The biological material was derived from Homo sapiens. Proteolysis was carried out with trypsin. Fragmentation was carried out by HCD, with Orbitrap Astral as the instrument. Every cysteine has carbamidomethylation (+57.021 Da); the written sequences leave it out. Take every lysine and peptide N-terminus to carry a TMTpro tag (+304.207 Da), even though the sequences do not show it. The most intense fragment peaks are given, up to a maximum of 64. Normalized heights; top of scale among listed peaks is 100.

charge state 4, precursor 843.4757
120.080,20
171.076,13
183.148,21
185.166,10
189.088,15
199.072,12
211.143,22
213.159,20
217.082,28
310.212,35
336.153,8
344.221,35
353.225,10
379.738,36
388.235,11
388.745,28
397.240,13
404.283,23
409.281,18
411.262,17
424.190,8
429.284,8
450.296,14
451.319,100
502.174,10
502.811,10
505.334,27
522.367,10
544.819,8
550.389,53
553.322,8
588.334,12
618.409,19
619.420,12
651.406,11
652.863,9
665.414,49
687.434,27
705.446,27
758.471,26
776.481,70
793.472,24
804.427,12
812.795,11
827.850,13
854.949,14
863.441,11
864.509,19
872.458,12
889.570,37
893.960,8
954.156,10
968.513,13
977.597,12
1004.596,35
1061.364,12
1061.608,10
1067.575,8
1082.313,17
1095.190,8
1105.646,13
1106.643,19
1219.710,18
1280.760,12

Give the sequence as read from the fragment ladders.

The uncharged mass of the precursor at m/z 843.4757 (4+) is 3369.874 Da.

y series, read from the C-terminus, beginning at water plus a proton (19.018):
y1 451.319: +432.301 = K(+304.21)
y2 550.389: +99.070 = V
y3 665.414: +115.025 = D
y4 793.472: +128.058 = Q
y5 864.509: +71.037 = A
y6 977.597: +113.088 = L/I
y7 1106.643: +129.046 = E
y8 1219.710: +113.067 = L/I
Subtracting the last y ion from MH+: 2151.17 = residues left unassigned

b series, N-terminal end first, starting from the mass of a proton (1.007):
b1 404.283: +403.276 = V with the terminal +304.21
b2 505.334: +101.051 = T
b3 618.409: +113.075 = L/I
b4 705.446: +87.037 = S
b5 776.481: +71.035 = A
b6 889.570: +113.089 = L/I
b7 1004.596: +115.026 = D
b8 1105.646: +101.050 = T

Across the two ladders, b 1105.646 to the complement of y 1219.710: 1046.53 = residues left unassigned

What the steps support is VTLSALDT(1046.53 Da)LELAQDVK; they leave the rest open. I and L are not distinguished.

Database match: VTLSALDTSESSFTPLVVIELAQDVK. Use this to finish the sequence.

SESSFTPLVV accounts for the 1046.53 gap (calc. 1046.528).
The whole peptide comes to 3369.878 Da, against 3369.874 measured.

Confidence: firm
Ions assigned: 120.080 immonium F, 171.076 internal-TS-H2O, 183.148 internal-PL-CO, 185.166 internal-LV-CO, 189.088 internal-TS, 199.072 internal-DT-H2O, 211.143 internal-PL, 213.159 internal-LV, 217.082 internal-DT, 310.212 internal-PLV, 336.153 internal-SFT, 388.235 y4-H2O^2, 397.240 y4^2, 404.283 b1, 409.281 internal-PLVV, 411.262 internal-TPLV, 451.319 y1, 505.334 b2, 522.367 internal-PLVVI, 544.819 y7-H2O^2, 550.389 y2, 618.409 b3, 651.406 internal-PLVVIE, 665.414 y3, 687.434 b4-H2O, 705.446 b4, 758.471 b5-H2O, 776.481 b5, 793.472 y4, 864.509 y5, 889.570 b6, 977.597 y6, 1004.596 b7, 1105.646 b8, 1106.643 y7, 1219.710 y8